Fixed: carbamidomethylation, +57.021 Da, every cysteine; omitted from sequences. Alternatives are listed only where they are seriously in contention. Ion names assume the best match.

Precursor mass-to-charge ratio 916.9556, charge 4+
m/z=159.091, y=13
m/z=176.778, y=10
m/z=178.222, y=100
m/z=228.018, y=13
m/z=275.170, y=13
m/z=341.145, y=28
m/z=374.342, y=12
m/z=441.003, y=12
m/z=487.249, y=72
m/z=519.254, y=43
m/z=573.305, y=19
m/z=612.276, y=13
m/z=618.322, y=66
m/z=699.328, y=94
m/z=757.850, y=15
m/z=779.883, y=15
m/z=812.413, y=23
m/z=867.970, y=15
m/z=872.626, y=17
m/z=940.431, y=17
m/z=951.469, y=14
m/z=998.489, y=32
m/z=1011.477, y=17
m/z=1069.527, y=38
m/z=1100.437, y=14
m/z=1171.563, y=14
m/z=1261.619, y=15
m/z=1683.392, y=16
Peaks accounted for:
mz,ion
275.170,y3 +GAK
487.249,y5 +PD
699.328,y7 +PD
812.413,y8 +L
998.489,y9 +W
1069.527,y10 +A
519.254,b5
618.322,b6 +V
1011.477,b10-H2O
341.145,int(PEN)
159.091,immonium W
Top candidate: AGQYVVPNAESGAEALAAVNMPENLVAWLPDPDGAK [60%]

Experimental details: Cleavage enzyme: trypsin. The instrument was Orbitrap Fusion Lumos, and the fragmentation method was HCD.